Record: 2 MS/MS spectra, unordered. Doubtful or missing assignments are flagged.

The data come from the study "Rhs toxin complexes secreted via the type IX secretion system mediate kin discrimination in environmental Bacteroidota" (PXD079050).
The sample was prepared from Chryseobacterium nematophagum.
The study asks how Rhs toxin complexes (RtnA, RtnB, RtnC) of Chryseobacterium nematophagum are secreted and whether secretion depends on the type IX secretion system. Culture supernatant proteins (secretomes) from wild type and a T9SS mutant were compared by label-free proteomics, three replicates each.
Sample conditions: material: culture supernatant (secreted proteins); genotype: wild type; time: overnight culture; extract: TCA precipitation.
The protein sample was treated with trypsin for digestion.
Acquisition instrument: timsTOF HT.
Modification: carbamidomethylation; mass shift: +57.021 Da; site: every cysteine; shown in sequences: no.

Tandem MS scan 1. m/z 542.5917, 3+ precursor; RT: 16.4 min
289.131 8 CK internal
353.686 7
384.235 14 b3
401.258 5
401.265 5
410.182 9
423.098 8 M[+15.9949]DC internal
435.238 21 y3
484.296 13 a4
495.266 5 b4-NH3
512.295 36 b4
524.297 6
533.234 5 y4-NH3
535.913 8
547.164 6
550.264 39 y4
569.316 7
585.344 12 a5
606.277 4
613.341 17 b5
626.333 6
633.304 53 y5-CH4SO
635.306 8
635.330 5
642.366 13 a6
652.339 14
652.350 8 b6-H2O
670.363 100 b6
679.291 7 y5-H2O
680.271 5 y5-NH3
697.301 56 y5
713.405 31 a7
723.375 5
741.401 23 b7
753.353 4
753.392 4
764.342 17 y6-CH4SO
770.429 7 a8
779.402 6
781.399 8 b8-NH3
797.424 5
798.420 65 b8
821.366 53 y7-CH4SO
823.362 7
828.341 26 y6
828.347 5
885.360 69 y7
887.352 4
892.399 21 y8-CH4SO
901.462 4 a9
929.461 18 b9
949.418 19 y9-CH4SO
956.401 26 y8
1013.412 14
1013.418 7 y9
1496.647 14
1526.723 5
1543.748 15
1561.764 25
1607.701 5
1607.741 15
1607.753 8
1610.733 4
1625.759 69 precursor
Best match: LRNQTGAGMM[+15.9949]DCKK [99%]
Modifications: oxidation on M10 | Formula: C63H112N22O22S3

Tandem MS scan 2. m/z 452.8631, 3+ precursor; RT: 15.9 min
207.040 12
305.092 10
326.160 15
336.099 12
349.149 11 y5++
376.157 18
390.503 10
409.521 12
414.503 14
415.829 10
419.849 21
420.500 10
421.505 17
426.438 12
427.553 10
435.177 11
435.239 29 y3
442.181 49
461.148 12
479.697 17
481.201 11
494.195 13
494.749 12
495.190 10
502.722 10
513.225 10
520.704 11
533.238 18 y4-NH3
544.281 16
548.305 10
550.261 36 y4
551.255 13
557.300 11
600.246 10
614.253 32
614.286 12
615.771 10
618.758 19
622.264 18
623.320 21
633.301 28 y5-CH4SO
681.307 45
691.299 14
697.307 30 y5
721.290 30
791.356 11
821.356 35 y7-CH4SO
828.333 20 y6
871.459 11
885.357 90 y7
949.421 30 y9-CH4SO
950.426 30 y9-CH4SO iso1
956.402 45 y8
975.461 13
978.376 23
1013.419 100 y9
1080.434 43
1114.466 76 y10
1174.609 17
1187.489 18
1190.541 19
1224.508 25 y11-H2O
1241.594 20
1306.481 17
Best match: NQTGAGMM[+15.9949]DCKK [50%] or NQTGAGM[+15.9949]MDCKK [50%]
The site of the modification is ambiguous.